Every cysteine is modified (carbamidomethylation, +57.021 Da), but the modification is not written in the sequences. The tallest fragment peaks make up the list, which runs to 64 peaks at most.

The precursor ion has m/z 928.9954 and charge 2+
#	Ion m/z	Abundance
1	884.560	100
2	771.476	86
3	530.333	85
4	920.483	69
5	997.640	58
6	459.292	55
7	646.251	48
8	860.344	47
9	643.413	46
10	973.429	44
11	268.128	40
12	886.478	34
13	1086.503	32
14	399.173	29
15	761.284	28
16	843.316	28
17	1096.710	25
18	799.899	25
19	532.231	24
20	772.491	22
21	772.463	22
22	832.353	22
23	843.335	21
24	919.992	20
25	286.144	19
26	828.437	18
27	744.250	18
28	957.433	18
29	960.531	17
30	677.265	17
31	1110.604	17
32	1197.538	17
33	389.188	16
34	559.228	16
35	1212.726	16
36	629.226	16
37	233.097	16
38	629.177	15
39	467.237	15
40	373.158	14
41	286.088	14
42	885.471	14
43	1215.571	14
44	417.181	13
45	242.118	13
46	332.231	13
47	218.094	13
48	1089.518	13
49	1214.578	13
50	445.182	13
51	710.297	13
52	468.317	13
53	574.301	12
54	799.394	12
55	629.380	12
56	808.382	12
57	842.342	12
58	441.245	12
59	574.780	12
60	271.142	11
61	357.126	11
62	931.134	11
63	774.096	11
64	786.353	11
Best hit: SPTMNDDVLLQLAQAIK, probability 99%
Formula: C80H137N21O27S
Intensity explained: 69%
Neutral mass: 1855.976 Da
Peak annotations:
233.097,internal TM
268.128,b3-H2O
271.142,internal AQA
286.144,b3
389.188,a4
399.173,b4-H2O
417.181,b4
441.245,internal QLAQ
459.292,y4
468.317,internal LLQL
530.333,y5
629.226,b6-NH3
643.413,y6
646.251,b6
744.250,b7-NH3
761.284,b7
771.476,y7
828.437,y15-NH3^2
832.353,a8
842.342,b8-H2O
843.316,b8-NH3
860.344,b8
884.560,y8
885.471,y16^2
919.992,p-H2O^2
920.483,p-NH3^2
973.429,b9
997.640,y9
1086.503,b10
1096.710,y10
1197.538,b11-NH3
1214.578,b11
1215.571,b11 iso1

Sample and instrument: This one is from Adineta vaga. Sample details: material: whole animal soluble protein extract. The digestion used trypsin. Acquisition was done on timsTOF Pro.